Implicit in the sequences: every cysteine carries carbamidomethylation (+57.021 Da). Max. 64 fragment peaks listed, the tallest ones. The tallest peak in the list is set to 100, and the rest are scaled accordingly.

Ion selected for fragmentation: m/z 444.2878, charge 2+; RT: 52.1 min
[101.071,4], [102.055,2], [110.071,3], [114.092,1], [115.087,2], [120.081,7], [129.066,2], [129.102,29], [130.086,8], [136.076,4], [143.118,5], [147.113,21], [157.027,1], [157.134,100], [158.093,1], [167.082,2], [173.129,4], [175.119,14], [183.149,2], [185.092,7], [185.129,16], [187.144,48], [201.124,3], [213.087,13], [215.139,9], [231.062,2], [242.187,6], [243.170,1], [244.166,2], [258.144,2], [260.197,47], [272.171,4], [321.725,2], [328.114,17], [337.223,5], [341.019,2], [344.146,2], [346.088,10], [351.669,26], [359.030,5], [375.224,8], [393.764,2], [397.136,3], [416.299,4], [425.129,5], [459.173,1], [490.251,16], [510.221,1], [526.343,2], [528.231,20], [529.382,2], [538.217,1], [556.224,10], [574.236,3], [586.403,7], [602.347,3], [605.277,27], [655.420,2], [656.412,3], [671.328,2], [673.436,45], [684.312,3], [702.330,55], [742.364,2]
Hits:
  TLSGLIKR (50%)
  TLSGLLKR (50%)
Mass alone cannot separate the I and L versions.
Precursor neutral mass: 886.561 Da
Labelled peaks (first sequence): y1-NH3 at 158.093; y1 at 175.119; a2 at 187.144; b2 at 215.139; int(LSG) at 258.144; y6 2+ at 337.223; y7 2+ at 393.764; y3 at 416.299; y4 at 529.382; y5 at 586.403; y6-H2O at 655.420; y6-NH3 at 656.412; y6 at 673.436

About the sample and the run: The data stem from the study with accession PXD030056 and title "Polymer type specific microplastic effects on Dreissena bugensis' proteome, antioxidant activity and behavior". The sample comes from Dreissena rostriformis bugensis. Sample conditions: material: digestive gland. Digestion of the proteins employed trypsin. The instrument used was Q Exactive HF-X.